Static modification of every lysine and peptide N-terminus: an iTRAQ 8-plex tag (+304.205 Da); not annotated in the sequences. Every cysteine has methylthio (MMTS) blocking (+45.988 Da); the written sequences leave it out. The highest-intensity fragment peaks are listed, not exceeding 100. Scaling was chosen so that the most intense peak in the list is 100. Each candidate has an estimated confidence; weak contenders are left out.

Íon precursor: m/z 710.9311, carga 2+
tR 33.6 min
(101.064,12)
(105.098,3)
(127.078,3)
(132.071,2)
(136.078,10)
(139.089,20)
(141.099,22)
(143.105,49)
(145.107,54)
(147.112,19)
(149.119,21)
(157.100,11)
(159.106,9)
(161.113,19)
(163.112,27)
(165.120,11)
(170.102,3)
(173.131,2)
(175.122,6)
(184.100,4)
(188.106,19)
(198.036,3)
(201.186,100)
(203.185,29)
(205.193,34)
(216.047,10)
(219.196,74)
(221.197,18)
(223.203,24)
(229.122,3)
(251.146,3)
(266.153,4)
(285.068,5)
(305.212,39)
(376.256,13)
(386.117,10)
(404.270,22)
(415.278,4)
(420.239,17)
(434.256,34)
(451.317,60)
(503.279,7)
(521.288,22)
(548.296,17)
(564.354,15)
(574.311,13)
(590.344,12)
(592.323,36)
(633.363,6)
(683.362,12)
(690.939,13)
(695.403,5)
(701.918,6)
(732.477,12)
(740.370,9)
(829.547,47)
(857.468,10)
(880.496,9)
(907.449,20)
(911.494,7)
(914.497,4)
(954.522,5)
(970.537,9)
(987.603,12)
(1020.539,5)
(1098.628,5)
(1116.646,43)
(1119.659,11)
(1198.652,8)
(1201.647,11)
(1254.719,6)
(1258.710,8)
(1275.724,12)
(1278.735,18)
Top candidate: ESAPPALK
Reliability: 95%
Other candidates: nothing close
PTMs: only the fixed ones | Formula: C50[13C]14H109N15[15N]2O18 | Calculated mass: 1419.8547 Da | Error: -5.0 ppm | Intensity explained: 24% | Bonds covered: 5 of 7 | Residues the ladder does not order: P4-A6
Fragment annotation: 451.317: y1, 829.547: y5, 305.212: whole tag, 592.323: b3, 434.256: b1, 521.288: b2, 574.311: b3-H2O, 987.603: y7, 857.468: b6, 970.537: b7, 503.279: b2-H2O, 701.918: p-H2O++, 415.278: y5++

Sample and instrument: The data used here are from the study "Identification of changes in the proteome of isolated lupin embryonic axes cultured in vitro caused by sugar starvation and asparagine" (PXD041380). Species in the dataset: Lupinus albus and Lupinus mutabilis. The study asks how sugar starvation and asparagine feeding change the proteome of lupin embryonic axes, with a focus on lipid breakdown, peroxisomes and autophagy. Embryonic axes of white lupin and Andean lupin were isolated from imbibed seeds and cultured for 96 h in the dark on Heller medium with or without 60 mM sucrose, each with or without 35 mM asparagine. Proteins were compared by multiplexed iTRAQ labelling in three independent experiments. Experimental condition: material: embryonic axes; time: 96 h in vitro culture; medium: Heller medium. Proteolysis: trypsin. Acquisition instrument: Q Exactive.